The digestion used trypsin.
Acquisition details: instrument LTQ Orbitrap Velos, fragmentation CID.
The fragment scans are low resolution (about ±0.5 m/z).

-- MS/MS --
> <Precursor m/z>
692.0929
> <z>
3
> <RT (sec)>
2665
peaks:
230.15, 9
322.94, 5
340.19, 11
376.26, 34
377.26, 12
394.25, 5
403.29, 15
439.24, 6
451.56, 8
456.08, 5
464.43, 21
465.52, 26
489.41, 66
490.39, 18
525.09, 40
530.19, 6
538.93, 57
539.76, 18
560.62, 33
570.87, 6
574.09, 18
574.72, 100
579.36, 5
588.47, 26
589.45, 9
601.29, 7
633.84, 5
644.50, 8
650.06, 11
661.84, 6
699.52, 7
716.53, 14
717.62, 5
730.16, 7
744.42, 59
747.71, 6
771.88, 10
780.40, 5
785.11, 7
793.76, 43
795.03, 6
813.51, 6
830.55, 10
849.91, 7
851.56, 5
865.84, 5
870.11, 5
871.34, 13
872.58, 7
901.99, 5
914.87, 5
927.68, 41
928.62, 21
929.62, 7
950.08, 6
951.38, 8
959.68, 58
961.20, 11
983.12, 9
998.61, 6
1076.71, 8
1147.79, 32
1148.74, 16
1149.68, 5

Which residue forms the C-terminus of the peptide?
K = lysine.

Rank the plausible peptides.
(tmt)-GK(tmt)PSTFAPNQVIK(tmt) (99%)

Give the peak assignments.
322.94 -> b2++, 376.26 -> y1+, 377.26 -> y1+ 13C, 464.43 -> y6++, 465.52 -> b5++, 489.41 -> y2+, 490.39 -> y2+ 13C, 538.93 -> b6++, 574.72 -> b7++, 588.47 -> y3+, 589.45 -> y3+ 13C, 644.50 -> b2+, 699.52 -> y4-NH3+, 716.53 -> y4+, 717.62 -> y4+ 13C, 744.42 -> b10++, 793.76 -> b11++, 813.51 -> y5-NH3+, 830.55 -> y5+, 927.68 -> y6+, 928.62 -> y6+ 13C, 929.62 -> b5+, 998.61 -> y7+, 1076.71 -> b6+, 1147.79 -> b7+, 1148.74 -> b7+ 13C

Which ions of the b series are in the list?
b2, b5, b6, b7, b10 and b11.